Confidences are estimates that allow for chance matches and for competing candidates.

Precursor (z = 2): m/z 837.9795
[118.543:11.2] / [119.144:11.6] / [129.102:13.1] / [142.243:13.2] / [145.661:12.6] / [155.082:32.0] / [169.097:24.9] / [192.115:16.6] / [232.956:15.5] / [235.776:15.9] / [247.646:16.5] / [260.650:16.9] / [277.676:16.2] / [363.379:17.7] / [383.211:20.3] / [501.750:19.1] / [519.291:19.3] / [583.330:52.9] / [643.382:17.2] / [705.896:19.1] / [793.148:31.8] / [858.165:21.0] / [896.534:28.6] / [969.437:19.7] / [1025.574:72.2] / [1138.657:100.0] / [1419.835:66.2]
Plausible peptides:
1. GPTPAILESLISINNK[+8.0142], fairly high, 90%
Modified residues: a heavy SILAC label on K16; Elemental formula: C68[13C]6H127N17[15N]2O24; Precursor mass error: +0.1 ppm; Explained intensity: 58%; Cleavages seen: 7 of 15; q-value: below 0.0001; Protein match: Serine/threonine-protein kinase mTOR (MTOR, P42345); Location: 1407-1422; Precursor neutral mass: 1673.944 Da
Assignments:
155.08  b2
169.10  internal PA
383.21  y3
519.29  b6-H2O
583.33  y5
896.53  y8
1025.57  y9
1138.66  y10
1419.84  y13

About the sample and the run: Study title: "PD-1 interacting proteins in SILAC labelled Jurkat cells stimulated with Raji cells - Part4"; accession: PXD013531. Sampled organism(s): Homo sapiens. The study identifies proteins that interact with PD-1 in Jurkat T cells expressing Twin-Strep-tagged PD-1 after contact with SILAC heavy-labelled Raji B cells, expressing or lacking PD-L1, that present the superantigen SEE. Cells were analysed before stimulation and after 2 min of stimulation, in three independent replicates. Sample details: strain: Jurkat T cells with heavy-labelled Raji B cells; material: PD-1-OST affinity-purified complexes from cell lysate; extract: Strep-Tactin affinity purification. For digestion, trypsin was used. Recorded on Orbitrap Fusion Lumos. Where isotope peaks gave a fragment's charge, it was converted to its singly charged m/z.